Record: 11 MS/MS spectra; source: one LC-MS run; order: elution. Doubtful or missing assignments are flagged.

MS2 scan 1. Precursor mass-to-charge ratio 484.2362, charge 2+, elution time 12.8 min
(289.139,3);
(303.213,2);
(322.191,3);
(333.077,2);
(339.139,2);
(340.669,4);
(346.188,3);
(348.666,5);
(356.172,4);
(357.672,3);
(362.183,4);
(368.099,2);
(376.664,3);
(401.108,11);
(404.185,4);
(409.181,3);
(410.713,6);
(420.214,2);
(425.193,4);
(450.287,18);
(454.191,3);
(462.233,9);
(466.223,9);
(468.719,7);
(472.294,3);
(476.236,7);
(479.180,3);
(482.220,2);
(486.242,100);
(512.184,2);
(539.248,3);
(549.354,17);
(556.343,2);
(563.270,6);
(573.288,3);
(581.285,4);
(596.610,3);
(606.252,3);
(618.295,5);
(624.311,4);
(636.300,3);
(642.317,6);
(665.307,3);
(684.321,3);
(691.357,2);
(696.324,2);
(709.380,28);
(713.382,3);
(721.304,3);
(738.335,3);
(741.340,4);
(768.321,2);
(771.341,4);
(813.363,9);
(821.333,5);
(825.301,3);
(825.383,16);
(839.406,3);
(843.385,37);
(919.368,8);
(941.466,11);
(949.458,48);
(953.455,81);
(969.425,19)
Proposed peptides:
* EEC(cam)VFRK (confidence 0.90)
Modifications: carbamidomethylation on C3; Formula: C41H66N12O13S; Mass error: -1.5 ppm; Explained intensity: 14%; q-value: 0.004; Neutral mass: 966.458 Da
Peak assignments:
303.21 y2
450.29 y3
549.35 y4
709.38 y5
410.71 y6-H2O²⁺
401.11 b3-H2O

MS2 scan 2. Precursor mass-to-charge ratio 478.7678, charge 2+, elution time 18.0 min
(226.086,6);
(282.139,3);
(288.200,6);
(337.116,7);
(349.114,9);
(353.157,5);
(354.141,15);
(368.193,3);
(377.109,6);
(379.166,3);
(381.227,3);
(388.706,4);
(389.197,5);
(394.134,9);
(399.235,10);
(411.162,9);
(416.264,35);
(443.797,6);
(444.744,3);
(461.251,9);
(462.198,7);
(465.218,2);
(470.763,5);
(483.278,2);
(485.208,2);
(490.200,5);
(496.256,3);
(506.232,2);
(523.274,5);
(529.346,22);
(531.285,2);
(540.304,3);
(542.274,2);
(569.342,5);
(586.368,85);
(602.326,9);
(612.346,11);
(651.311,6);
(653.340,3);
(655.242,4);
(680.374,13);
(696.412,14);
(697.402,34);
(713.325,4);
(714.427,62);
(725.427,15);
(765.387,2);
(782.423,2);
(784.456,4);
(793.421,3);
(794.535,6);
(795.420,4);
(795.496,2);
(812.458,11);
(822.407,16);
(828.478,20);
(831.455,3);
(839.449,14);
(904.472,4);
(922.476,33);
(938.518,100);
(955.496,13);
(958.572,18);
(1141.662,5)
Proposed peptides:
* QNQGLQIR (confidence 0.99)
Modifications: none; Formula: C39H69N15O13; Mass error: +1.2 ppm; Explained intensity: 44%; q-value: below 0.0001; Neutral mass: 955.521 Da
Peak assignments:
288.20 y2
416.26 y3
529.35 y4
586.37 y5
714.43 y6
828.48 y7
782.42 b7
399.24 y3-NH3
569.34 y5-NH3
697.40 y6-NH3
226.09 b2-NH3
353.16 b3-H2O
354.14 b3-NH3
411.16 b4-NH3
651.31 b6-H2O
765.39 b7-NH3

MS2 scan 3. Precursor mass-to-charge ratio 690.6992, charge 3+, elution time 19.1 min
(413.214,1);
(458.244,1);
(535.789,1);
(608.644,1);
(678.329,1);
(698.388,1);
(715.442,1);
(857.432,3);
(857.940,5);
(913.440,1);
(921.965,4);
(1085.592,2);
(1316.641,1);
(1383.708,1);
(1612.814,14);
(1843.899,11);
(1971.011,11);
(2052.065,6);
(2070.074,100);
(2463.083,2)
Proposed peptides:
* VKETPSLDDAGNQPKETIK (confidence 0.90)
Modifications: none; Formula: C88H148N24O33; Mass error: +5.6 ppm; Explained intensity: 84%; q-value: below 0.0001; Neutral mass: 2069.076 Da
Peak assignments:
715.44 y6
1085.59 y10
1612.81 y15
857.43 y16²⁺
921.97 y17²⁺
1971.01 y18
678.33 b13²⁺
913.44 y17-NH3²⁺
2070.07 precursor
857.94 y16²⁺ M+1

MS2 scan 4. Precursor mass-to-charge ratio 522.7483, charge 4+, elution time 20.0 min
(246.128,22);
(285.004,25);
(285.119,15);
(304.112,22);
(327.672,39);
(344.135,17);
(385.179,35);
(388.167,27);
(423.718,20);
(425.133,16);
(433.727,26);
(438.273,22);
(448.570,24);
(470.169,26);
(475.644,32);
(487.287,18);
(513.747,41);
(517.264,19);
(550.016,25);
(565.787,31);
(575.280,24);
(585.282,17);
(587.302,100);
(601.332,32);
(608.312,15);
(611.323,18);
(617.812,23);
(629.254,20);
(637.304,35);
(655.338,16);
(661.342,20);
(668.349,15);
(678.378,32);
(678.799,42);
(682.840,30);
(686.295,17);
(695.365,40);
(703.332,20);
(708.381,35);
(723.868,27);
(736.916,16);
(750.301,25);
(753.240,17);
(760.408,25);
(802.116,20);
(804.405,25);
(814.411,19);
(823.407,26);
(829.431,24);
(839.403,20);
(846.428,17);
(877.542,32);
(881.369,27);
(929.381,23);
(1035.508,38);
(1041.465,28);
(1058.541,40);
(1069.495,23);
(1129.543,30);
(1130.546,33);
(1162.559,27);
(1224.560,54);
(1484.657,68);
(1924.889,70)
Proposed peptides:
* KNC(cam)LAQDEANDDLYYKK (confidence 0.90)
Modifications: carbamidomethylation on C3; Formula: C89H138N24O32S; Mass error: +0.5 ppm; Explained intensity: 19%; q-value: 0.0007; Neutral mass: 2086.964 Da
Peak assignments:
438.27 y3
601.33 y4
829.43 y6
1129.54 y9
587.30 b5
678.80 y11-NH3²⁺
1484.66 y12-NH3
1130.55 y9 M+1

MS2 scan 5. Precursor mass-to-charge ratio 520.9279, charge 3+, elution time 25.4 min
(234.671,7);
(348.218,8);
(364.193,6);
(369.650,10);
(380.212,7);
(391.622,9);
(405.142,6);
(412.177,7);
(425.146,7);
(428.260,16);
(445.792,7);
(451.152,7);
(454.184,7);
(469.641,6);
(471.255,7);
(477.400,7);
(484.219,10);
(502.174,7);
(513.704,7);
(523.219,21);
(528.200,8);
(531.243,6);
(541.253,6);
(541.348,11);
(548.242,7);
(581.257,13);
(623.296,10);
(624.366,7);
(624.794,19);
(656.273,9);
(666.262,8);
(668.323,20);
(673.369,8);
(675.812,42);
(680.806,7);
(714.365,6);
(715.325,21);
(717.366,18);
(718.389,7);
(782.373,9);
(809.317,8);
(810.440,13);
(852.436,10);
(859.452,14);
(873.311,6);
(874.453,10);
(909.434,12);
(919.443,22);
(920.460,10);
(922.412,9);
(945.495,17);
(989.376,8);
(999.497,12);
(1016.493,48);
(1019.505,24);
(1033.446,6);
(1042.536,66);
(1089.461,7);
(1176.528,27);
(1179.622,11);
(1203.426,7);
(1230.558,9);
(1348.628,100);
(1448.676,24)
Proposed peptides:
* IVTAC(cam)PHC(cam)FNTLK (confidence 0.90)
Modifications: carbamidomethylation on C5 and carbamidomethylation on C8; Formula: C68H109N19O19S2; Mass error: +1.9 ppm; Explained intensity: 23%; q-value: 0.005; Neutral mass: 1559.762 Da
Peak assignments:
782.37 y6
919.44 y7
1016.49 y8
1176.53 y9
1348.63 y11

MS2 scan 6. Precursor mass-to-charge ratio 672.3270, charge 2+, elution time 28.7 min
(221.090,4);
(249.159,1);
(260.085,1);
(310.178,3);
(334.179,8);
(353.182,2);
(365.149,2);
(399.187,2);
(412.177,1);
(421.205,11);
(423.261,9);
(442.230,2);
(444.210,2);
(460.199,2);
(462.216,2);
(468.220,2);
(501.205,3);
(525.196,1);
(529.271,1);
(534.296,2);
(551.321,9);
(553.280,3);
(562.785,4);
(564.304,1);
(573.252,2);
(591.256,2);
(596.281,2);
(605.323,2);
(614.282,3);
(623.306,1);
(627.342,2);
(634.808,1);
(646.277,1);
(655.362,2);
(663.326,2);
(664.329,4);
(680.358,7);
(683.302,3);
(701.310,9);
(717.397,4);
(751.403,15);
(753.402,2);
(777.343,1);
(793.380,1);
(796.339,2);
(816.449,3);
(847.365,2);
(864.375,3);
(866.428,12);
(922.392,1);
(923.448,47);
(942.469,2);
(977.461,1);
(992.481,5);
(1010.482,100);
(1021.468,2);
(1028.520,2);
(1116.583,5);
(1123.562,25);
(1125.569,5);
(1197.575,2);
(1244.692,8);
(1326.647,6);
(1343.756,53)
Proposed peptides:
* GYISGDAEQLYK (confidence 0.99)
Modifications: none; Formula: C60H90N14O21; Mass error: -0.8 ppm; Explained intensity: 62%; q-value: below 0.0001; Neutral mass: 1342.639 Da
Peak assignments:
310.18 y2
423.26 y3
551.32 y4
680.36 y5
751.40 y6
866.43 y7
923.45 y8
1010.48 y9
1123.56 y10
221.09 b2
334.18 b3
421.21 b4
534.30 y4-NH3
992.48 y9-H2O
553.28 y10-H2O²⁺
634.81 y11-H2O²⁺
646.28 b7-H2O
663.33 precursor-H2O²⁺
442.23 int(AEQL)

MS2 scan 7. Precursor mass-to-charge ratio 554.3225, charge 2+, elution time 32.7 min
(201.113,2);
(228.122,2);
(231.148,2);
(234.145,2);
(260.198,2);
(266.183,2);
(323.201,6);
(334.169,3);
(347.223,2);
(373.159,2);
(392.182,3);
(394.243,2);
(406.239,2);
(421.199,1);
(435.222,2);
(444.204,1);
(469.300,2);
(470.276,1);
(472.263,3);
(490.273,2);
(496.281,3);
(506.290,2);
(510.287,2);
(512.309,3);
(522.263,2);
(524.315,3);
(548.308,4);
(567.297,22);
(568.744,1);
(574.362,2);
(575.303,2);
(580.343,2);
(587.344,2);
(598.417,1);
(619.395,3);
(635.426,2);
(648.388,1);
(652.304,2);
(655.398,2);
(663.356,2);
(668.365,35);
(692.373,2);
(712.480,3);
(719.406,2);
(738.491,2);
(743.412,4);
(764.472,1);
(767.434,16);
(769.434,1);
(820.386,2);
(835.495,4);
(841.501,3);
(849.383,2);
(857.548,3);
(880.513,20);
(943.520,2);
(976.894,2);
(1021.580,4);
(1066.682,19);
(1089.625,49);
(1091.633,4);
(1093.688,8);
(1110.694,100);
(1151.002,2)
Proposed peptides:
* QVLVTGYLSK (confidence 0.99)
Modifications: none; Formula: C51H86N12O15; Mass error: -2.8 ppm; Explained intensity: 23%; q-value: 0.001; Neutral mass: 1106.630 Da
Peak assignments:
234.15 y2
347.22 y3
510.29 y4
668.37 y6
767.43 y7
880.51 y8
524.32 b5-NH3
580.34 b6-H2O
743.41 b7-H2O
943.52 b9-H2O
435.22 int(TGYL)

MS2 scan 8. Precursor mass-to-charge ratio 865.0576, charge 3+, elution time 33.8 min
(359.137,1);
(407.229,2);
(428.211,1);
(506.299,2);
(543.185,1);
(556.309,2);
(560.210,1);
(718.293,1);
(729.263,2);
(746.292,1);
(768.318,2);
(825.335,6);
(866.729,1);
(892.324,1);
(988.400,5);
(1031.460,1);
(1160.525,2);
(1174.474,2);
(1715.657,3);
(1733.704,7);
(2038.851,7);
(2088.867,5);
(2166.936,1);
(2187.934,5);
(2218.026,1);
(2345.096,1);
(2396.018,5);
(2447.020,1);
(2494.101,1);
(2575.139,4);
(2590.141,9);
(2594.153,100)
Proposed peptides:
* VVNDKPDFEC(cam)MVEGHTDNVPYK (confidence 0.90)
Modifications: carbamidomethylation on C10; Formula: C112H169N29O38S2; Mass error: -4.4 ppm; Explained intensity: 5%; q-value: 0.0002; Neutral mass: 2592.151 Da
Peak assignments:
407.23 y3
506.30 y4
2494.10 y21
428.21 b4
556.31 b5

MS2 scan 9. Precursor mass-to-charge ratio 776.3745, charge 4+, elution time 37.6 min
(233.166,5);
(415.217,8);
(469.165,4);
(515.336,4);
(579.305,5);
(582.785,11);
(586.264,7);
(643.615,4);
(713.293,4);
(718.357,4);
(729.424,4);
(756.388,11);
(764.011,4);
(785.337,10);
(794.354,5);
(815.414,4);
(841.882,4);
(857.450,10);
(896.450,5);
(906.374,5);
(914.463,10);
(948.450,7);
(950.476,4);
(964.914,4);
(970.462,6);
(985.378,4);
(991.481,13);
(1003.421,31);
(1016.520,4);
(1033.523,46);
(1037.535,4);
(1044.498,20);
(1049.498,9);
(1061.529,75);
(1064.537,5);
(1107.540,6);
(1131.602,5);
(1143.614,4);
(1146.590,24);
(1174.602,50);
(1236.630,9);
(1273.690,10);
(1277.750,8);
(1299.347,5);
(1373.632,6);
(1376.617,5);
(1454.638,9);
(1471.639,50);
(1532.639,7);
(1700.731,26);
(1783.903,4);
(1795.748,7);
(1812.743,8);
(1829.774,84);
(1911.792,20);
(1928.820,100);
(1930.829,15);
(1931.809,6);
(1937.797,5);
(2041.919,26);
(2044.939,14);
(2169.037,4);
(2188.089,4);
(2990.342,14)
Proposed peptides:
* IGDDKNITGFIVENDPSNGISMNEEEHK (confidence 0.90)
Modifications: none; Formula: C130H204N36O50S; Mass error: +14.2 ppm; Explained intensity: 65%; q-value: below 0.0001; Neutral mass: 3101.469 Da
Peak assignments:
785.34 y6
1003.42 y8
1471.64 y13
1700.73 y15
1829.77 y16
1928.82 y17
964.91 y17²⁺
643.62 y17³⁺
2041.92 y18
756.39 b7
857.45 b8
914.46 b9
1061.53 b10
1174.60 b11
1273.69 b12
1454.64 y13-NH3
1812.74 y16-NH3
906.37 y16-H2O²⁺
1911.79 y17-NH3
896.45 b9-H2O
1044.50 b10-NH3
579.31 b11-NH3²⁺
2169.04 b21-H2O

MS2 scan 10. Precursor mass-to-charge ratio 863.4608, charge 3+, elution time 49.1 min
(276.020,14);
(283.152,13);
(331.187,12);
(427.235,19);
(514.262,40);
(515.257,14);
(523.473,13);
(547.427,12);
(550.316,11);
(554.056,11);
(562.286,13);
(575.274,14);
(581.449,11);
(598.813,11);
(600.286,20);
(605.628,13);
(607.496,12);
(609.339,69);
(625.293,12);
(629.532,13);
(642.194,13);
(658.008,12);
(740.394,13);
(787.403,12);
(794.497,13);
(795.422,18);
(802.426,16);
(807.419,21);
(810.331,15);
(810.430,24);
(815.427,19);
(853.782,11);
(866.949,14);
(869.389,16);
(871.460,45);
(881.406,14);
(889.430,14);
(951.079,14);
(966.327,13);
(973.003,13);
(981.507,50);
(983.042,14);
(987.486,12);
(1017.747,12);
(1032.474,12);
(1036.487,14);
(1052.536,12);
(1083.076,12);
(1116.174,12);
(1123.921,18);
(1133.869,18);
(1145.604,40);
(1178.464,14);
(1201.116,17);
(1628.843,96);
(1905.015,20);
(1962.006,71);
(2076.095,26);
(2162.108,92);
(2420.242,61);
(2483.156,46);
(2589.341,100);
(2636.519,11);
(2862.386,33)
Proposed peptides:
* AVQQSIGYLPEHNPLYLDLYVR (confidence 0.90)
Modifications: none; Formula: C120H182N30O34; Mass error: +6.6 ppm; Explained intensity: 40%; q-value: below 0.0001; Neutral mass: 2587.361 Da
Peak assignments:
1628.84 y13
871.46 y14²⁺
1905.02 y15
1962.01 y16
981.51 y16²⁺
2162.11 y18
1145.60 y19²⁺
427.24 b4
514.26 b5
973.00 y16-NH3²⁺
1201.12 y20-NH3²⁺
609.34 b6-H2O
815.43 b15-H2O²⁺

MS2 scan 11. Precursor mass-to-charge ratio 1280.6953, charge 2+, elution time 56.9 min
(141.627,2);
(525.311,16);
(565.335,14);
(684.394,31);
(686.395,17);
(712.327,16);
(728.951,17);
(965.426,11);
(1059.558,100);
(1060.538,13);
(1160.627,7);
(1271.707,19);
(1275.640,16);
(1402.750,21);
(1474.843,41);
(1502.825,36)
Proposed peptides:
* IIGEGLTYDDVLLVPNYSNVLPR (confidence 0.60)
Neutral mass: 2559.376 Da
Peak assignments:
1059.56 y9
1271.71 y11
684.39 b7
1402.75 b13
565.34 b6-H2O

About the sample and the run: This sample is of Flavobacterium johnsoniae origin. Digest: trypsin. For these measurements the instrument was timsTOF Pro.